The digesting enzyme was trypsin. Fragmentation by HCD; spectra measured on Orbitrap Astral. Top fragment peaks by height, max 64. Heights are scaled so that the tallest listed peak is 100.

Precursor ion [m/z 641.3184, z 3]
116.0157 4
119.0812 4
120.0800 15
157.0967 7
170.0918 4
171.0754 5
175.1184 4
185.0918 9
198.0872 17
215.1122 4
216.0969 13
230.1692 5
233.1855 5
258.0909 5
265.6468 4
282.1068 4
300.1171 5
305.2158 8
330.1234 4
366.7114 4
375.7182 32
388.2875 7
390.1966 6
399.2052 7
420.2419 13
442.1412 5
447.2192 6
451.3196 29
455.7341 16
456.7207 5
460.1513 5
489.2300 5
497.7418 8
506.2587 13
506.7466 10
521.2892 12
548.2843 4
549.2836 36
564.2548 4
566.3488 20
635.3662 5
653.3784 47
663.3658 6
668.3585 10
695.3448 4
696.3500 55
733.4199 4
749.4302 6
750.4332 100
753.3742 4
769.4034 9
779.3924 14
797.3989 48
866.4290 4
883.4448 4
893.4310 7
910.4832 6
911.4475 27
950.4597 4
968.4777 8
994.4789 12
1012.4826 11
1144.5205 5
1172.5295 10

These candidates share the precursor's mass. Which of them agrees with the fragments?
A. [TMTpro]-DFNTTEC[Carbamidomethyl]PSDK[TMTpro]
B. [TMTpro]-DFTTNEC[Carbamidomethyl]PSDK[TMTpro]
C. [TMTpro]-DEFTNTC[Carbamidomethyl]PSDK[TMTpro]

C, which is [TMTpro]-DEFTNTC[Carbamidomethyl]PSDK[TMTpro]. Compare the matched b and y ions: 10 for A, 12 for B and 14 for C.

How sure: high
Fragment assignments: y1 at 451.32, y2 at 566.35, y3 at 653.38, y4 at 750.43, y4++ at 375.72, y5++ at 455.73, y6++ at 506.26, b1 at 420.24, b2 at 549.28, b3 at 696.35, b4 at 797.40, b5 at 911.45, b6 at 1012.48, b7 at 1172.53, y3-H2O at 635.37, y4-H2O++ at 366.71, y5-NH3++ at 447.22, y6-NH3++ at 497.74, b4-H2O at 779.39, b5-H2O at 893.43, b6-H2O at 994.48, a2 at 521.29, a3 at 668.36, a4 at 769.40, a5 at 883.44, a7 at 1144.52, int(PS-CO) at 157.10, int(PS) at 185.09, int(TN-H2O) at 198.09, int(TN) at 216.10, int(C[Carbamidomethyl]P) at 258.09, int(PSD-H2O) at 282.11, int(PSD) at 300.12, int(C[Carbamidomethyl]PSD) at 460.15, imm(F) at 120.08, whole tag at 305.22